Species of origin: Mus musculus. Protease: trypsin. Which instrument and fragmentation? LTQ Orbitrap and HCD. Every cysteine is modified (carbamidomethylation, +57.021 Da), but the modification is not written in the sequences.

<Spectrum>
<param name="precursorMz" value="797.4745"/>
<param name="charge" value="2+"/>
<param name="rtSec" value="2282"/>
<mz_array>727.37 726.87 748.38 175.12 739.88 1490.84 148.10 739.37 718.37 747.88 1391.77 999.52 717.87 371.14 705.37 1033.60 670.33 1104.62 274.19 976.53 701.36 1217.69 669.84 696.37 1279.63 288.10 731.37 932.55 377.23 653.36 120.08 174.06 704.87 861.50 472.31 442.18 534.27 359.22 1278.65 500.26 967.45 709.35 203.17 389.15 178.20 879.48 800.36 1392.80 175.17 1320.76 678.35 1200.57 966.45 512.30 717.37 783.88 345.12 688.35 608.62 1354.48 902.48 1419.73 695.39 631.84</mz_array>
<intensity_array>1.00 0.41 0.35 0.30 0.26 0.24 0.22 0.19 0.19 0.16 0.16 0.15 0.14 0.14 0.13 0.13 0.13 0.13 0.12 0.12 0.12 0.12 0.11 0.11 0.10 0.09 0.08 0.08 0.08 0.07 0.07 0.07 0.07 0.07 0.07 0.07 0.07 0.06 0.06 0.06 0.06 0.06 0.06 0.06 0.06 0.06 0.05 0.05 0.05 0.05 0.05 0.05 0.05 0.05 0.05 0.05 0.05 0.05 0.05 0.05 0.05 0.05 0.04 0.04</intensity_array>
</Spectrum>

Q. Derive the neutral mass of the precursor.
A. 1592.934 Da; that is (m/z − 1.00728) times 2.

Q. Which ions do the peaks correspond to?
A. 175.12 is y1, 1490.84 is y15, 1391.77 is y14, 1033.60 is y10, 1104.62 is y11, 274.19 is y2, 701.36 is y7, 932.55 is y9, 377.23 is b4, 861.50 is y8, 472.31 is b5-H2O, 359.22 is b4-H2O, 203.17 is b2, 175.17 is a2, 1320.76 is b14

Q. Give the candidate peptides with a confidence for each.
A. [+32.0564]-AVSSLATAK[+32.0564]GGPSEVR
Confidence: 90%